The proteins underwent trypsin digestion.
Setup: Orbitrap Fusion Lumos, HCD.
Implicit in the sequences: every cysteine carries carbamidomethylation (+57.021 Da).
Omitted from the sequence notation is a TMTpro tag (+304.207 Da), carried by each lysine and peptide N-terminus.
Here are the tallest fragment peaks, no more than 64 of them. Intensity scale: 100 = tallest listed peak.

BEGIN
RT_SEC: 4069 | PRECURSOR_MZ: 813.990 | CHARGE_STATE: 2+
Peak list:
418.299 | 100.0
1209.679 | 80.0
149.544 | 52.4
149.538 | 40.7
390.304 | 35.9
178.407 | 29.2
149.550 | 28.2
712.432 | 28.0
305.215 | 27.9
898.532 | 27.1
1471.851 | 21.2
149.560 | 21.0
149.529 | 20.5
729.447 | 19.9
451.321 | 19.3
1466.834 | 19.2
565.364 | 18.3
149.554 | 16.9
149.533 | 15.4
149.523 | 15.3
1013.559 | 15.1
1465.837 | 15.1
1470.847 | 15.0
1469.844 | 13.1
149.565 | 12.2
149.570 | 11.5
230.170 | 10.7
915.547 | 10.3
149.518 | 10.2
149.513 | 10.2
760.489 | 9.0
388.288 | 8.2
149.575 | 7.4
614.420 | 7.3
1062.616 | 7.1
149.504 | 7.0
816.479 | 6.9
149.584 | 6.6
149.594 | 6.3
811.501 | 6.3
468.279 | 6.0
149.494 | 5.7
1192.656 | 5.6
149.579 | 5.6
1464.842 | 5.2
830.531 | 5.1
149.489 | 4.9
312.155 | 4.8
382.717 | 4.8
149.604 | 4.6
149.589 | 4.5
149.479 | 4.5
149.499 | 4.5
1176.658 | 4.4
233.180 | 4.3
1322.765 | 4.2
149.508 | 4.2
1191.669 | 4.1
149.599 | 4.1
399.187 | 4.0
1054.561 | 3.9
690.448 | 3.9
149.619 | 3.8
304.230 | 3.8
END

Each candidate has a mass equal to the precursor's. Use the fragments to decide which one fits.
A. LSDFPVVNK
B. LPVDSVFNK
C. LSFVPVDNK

Best fit: B
How many b and y ions match? 6 for A, 14 for B and 6 for C.

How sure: 99%
Labelled peaks: 305.215 = whole tag; 312.155 = internal-PVD; 390.304 = a1; 399.187 = internal-PVDS; 418.299 = b1; 451.321 = y1; 565.364 = y2; 614.420 = b3; 712.432 = y3; 729.447 = b4; 811.501 = y4; 816.479 = b5; 898.532 = y5; 915.547 = b6; 1013.559 = y6; 1062.616 = b7; 1176.658 = b8; 1191.669 = y8-H2O; 1192.656 = y8-NH3; 1209.679 = y8